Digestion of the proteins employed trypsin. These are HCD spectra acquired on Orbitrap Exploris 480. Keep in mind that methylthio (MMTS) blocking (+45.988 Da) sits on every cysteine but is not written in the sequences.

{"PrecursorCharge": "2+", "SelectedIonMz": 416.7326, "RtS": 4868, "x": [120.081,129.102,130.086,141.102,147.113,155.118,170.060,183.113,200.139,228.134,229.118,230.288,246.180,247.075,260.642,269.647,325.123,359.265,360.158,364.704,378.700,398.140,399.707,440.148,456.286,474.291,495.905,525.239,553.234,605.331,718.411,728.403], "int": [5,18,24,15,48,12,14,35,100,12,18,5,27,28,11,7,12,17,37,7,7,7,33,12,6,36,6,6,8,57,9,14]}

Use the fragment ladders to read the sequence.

The precursor's neutral mass is 831.451 Da, given m/z 416.7326 and charge 2+.

Start at 19.018 (water plus a proton) and follow the y series from the C-terminus:
y1 147.113: +128.095 = K
y2 246.180: +99.067 = V
y3 359.265: +113.085 = L/I
y4 474.291: +115.026 = D
y5 605.331: +131.040 = M
y6 718.411: +113.080 = L/I
Gap from the last y ion to MH+: 114.05 = N

The matched peptide is NLMDLVK, calculated mass 831.452 Da. The steps do not tell L from I, so the letters chosen there are not shown by the ladders.

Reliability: high
Assigned peaks:
mz,ion
147.113,y1
246.180,y2
359.265,y3
474.291,y4
605.331,y5
718.411,y6
228.134,b2
129.102,y1-H2O
130.086,y1-NH3
456.286,y4-H2O
200.139,a2
229.118,internal-DL
247.075,internal-MD
360.158,internal-LMD